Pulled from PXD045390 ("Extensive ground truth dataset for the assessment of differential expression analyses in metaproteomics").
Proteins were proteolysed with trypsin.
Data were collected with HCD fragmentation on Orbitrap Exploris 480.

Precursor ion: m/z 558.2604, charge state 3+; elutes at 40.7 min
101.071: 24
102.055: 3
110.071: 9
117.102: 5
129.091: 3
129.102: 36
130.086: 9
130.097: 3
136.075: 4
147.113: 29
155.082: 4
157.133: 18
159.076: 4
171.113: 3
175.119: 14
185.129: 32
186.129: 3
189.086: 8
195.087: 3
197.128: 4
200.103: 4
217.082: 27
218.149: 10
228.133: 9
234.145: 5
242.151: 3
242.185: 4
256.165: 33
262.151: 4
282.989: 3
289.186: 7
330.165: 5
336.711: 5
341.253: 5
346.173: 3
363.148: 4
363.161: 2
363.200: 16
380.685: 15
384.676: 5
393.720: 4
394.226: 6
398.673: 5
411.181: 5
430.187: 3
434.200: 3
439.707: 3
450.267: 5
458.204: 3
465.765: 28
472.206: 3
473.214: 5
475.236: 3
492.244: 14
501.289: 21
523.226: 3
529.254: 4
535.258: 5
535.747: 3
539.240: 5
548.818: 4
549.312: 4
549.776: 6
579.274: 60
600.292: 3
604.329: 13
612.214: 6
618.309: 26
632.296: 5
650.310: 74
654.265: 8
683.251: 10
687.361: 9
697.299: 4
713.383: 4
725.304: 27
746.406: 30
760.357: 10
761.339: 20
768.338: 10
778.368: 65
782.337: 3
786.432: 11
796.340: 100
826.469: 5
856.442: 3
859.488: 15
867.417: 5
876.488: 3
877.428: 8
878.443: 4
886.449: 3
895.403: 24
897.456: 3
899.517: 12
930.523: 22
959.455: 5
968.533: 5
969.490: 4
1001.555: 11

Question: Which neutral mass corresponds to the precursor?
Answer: The calculation (m/z − 1.00728) × 3 returns 1671.759 Da.

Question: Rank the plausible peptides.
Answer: LC(cam)HGADAAVQASETSR - 99%

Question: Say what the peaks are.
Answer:
b8	796.340
y6	650.310
y7	778.368
y5	579.274
b7	725.304
int(SE)	217.082
b9	895.403
Q immonium	101.071
y7-NH3	761.339
y3	363.200
y7-H2O^2	380.685
y1	175.119
y4	492.244
y7-H2O	760.357
H immonium	110.071
int(VQ)	228.133
b6	654.265
int(TS)	189.086
b5	539.240
y6-H2O	632.296
b8^2	398.673
a9	867.417
b3	411.181
y2	262.151
int(AS)	159.076
int(QA)	200.103
y3-NH3	346.173
int(AV)	171.113
int(AAV)	242.151
int(HG)	195.087
E immonium	102.055

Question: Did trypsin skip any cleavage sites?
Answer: None present.

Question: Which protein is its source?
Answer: Tyrosine--tRNA ligase (tyrS2, Q1MEX3, Rhizobium johnstonii), residues 315 to 330 (other genes whose proteins hold it: 1).

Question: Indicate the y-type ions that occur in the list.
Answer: y1, y2, y3, y4, y5, y6 and y7.